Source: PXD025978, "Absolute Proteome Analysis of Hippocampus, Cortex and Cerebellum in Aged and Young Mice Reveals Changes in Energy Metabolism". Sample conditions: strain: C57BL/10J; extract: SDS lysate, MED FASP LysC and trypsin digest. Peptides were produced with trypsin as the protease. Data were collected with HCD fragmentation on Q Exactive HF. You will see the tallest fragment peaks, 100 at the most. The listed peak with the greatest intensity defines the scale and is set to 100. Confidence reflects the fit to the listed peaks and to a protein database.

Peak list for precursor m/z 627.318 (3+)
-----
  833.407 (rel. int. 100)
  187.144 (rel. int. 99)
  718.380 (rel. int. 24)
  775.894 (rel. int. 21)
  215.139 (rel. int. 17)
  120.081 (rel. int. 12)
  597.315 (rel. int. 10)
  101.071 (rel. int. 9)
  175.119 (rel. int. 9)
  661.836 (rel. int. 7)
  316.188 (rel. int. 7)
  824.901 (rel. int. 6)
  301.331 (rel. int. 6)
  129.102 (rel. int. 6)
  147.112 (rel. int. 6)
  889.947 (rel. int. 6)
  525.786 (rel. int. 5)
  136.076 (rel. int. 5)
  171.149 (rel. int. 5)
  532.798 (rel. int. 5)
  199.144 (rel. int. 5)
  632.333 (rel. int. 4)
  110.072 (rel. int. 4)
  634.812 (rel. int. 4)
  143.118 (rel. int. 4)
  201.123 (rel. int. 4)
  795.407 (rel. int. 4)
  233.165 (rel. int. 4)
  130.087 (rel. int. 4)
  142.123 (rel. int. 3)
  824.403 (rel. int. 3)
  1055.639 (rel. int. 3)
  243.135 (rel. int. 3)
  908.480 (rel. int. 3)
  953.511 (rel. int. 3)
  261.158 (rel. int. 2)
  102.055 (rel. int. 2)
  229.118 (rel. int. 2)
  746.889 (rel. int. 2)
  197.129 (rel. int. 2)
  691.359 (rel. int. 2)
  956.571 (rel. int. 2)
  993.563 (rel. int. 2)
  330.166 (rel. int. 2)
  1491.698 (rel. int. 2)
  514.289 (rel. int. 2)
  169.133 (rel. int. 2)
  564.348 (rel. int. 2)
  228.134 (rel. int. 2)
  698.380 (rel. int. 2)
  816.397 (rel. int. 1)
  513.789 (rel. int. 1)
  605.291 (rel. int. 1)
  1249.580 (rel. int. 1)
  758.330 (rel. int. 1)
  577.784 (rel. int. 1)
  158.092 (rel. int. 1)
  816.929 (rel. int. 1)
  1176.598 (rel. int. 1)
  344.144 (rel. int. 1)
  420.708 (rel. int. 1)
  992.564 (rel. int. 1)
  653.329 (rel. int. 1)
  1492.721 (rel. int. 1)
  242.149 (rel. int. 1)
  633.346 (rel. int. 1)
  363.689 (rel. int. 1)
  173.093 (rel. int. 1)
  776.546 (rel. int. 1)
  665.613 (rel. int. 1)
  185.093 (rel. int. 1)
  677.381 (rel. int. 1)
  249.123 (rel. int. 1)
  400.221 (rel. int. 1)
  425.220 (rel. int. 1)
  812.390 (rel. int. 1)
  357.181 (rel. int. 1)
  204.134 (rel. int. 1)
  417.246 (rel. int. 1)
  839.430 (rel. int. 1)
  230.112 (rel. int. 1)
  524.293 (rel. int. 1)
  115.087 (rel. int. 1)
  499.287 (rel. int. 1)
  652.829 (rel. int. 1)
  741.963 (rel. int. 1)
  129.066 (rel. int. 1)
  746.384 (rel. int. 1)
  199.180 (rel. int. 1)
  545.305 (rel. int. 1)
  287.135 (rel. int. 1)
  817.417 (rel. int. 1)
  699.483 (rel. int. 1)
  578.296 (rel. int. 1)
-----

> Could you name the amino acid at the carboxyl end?
Arginine, written R.

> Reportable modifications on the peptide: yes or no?
Modifications to report: none.

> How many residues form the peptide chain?
Number of residues: 15.

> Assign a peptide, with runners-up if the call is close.
TIDDLEERLYSQLER [0.99]

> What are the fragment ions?
833.407 y13++
187.144 a2
718.380 y11++
775.894 y12++
215.139 b2
597.315 y9++
101.071 Q immonium
175.119 y1
661.836 y10++
824.901 y13-NH3++
889.947 y14++
136.076 Y immonium
532.798 y8++
632.333 y5
201.123 ID-CO internal
795.407 y6
824.403 y13-H2O++
243.135 LE internal
908.480 y7
102.055 E immonium
229.118 ID internal
197.129 b2-H2O
330.166 b3
158.092 y1-NH3
1176.598 y9-NH3
344.144 IDD internal
653.329 y10-NH3++
242.149 QL internal
400.221 y3-NH3
417.246 y3
652.829 y10-H2O++
545.305 y4
287.135 y2-NH3

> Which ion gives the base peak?
m/z 833.407 is due to y13++, that is, the last 13 residues (DDLEERLYSQLER), charge 2+.

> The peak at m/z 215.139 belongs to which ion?
m/z 215.139: b2, the first 2 residues (TI), charge 1+.

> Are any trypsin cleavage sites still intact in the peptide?
Cleavage was missed after R8, for a total of 1.